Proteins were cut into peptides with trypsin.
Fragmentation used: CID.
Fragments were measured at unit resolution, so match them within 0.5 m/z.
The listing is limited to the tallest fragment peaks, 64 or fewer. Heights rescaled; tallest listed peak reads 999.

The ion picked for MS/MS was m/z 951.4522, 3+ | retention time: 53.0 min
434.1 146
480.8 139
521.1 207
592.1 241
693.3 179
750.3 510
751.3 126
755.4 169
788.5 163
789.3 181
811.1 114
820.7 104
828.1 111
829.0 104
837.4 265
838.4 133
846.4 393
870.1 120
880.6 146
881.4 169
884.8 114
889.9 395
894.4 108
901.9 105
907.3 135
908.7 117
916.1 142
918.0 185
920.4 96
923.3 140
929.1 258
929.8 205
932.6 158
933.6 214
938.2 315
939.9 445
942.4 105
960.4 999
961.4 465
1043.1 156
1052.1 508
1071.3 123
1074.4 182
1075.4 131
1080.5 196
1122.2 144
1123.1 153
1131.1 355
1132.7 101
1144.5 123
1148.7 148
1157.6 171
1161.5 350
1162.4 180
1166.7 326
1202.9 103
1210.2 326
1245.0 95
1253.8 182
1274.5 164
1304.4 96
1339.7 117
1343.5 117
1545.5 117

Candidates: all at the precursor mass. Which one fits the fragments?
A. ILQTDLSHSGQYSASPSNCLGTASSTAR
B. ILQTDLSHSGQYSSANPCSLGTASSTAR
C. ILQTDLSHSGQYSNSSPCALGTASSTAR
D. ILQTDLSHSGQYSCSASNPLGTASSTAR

D (ILQTDLSHSGQYSCSASNPLGTASSTAR).

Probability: 0.99
Annotated peaks: [(434.1, "y4+"), (480.8, "y10++"), (521.1, "y5+"), (592.1, "y6+"), (693.3, "y7+"), (750.3, "y8+"), (751.3, "y8+ 13C"), (755.4, "y16++"), (811.1, "b15++"), (846.4, "b16++"), (889.9, "b17++"), (920.4, "y19-H2O++"), (942.4, "y10-H2O+"), (960.4, "y10+"), (961.4, "y10+ 13C"), (1043.1, "b20-H2O++"), (1052.1, "b20++"), (1074.4, "y11+"), (1075.4, "y11+ 13C"), (1080.5, "b21++"), (1131.1, "b22++"), (1157.6, "b23-H2O++"), (1161.5, "y12+"), (1162.4, "y12+ 13C"), (1166.7, "b23++"), (1210.2, "b24++"), (1339.7, "b27++"), (1343.5, "b12+")]